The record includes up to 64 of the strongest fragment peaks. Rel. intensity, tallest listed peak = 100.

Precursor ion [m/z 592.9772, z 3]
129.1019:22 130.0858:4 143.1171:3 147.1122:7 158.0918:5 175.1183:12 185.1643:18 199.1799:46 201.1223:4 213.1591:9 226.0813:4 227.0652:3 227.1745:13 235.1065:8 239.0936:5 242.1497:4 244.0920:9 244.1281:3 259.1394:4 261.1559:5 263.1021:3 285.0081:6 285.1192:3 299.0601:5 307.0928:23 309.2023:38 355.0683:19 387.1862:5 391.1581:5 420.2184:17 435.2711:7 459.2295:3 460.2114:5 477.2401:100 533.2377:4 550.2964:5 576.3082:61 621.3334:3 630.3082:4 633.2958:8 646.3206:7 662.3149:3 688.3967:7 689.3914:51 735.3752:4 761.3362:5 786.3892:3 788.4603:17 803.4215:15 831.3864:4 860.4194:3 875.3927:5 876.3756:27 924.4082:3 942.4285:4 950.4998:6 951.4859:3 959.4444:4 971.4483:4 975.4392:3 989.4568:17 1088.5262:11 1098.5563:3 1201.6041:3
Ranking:
  MDKSAIN[Deamidated]DIVLVGGSTR, probability 99%
Modifications: deamidation on N7
Chemical formula: C74H129N21O27S
Theoretical neutral mass: 1775.9087 Da
Mass error: +0.6 ppm
Share of listed intensity explained: 53%
Bonds covered: 9 of 16
From protein: Heat shock 70 kDa protein cognate 4 (A0A8R2A6W2)
Neutral mass: 1775.910 Da
Identified fragments:
129.1019 22 none
130.0858 4 none
143.1171 3 none
147.1122 7 none
158.0918 5 y1-NH3
175.1183 12 y1
185.1643 18 internal IV-CO
199.1799 46 none
201.1223 4 none
213.1591 9 internal IV
226.0813 4 none
227.0652 3 none
227.1745 13 none
235.1065 8 none
239.0936 5 none
242.1497 4 none
244.0920 9 none
244.1281 3 internal DK
259.1394 4 y2-NH3
261.1559 5 none
263.1021 3 none
285.0081 6 none
285.1192 3 none
299.0601 5 none
307.0928 23 none
309.2023 38 none
355.0683 19 none
387.1862 5 internal SAIN[Deamidated]
391.1581 5 none
420.2184 17 y4
435.2711 7 none
459.2295 3 y5-H2O
460.2114 5 y5-NH3
477.2401 100 y5
533.2377 4 b5
550.2964 5 none
576.3082 61 y6
621.3334 3 none
630.3082 4 none
633.2958 8 none
646.3206 7 b6
662.3149 3 none
688.3967 7 none
689.3914 51 y7
735.3752 4 none
761.3362 5 none
786.3892 3 none
788.4603 17 y8
803.4215 15 none
831.3864 4 none
860.4194 3 none
875.3927 5 none
876.3756 27 b8
924.4082 3 none
942.4285 4 none
950.4998 6 none
951.4859 3 none
959.4444 4 none
971.4483 4 b9-H2O
975.4392 3 none
989.4568 17 b9
1088.5262 11 b10
1098.5563 3 none
1201.6041 3 b11

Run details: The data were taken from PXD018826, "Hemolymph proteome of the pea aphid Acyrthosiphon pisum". Sample organism: Acyrthosiphon pisum. Experimental condition: strain: LL01; material: hemolymph; extract: hemolymph supernatant, 2D gel spot, trypsin digest; fraction: 2D gel spot 7. The protease here was trypsin. Instrument: Q Exactive.